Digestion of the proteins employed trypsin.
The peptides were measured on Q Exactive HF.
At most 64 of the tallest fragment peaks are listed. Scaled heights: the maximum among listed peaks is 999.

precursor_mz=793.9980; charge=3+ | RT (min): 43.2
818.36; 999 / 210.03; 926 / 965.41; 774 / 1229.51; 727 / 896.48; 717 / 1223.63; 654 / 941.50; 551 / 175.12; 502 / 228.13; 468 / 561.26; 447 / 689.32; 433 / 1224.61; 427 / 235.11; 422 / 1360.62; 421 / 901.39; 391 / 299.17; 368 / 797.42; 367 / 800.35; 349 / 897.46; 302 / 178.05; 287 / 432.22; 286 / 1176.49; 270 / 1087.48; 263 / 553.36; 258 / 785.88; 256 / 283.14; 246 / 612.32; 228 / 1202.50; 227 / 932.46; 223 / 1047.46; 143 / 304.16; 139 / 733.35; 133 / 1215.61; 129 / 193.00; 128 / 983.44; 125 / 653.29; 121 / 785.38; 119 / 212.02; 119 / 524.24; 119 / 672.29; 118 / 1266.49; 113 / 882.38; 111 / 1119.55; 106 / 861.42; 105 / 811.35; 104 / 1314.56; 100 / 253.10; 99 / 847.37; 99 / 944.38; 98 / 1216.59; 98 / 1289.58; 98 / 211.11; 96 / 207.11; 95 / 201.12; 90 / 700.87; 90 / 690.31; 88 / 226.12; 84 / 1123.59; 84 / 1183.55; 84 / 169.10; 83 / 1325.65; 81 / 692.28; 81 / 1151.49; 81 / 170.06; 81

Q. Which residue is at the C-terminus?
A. Arginine, written R.

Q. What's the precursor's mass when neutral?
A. 2378.972 Da. Working: subtract the proton mass 1.00728 from the m/z, then multiply by 3.

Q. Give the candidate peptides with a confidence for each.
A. {"IGDTHEGTATMDWM(ox)EQEQER": "98%"}

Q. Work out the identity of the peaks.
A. y(1) (175.12); y(2) (304.16); y(3) (432.22); b(5) (524.24); y(4) (561.26); b(6) (653.29); y(5)-NH3 (672.29); y(5) (689.32); y(6)-H2O (800.35); b(8) (811.35); y(6) (818.36); b(9) (882.38); y(7)-CH4SO (901.39); y(7) (965.41); b(10) (983.44); y(8) (1151.49); y(9)-CH4SO (1202.50); b(12) (1229.51); y(9) (1266.49)

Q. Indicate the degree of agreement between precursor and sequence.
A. Error in ppm: -0.9 (calculated m/z 793.9987).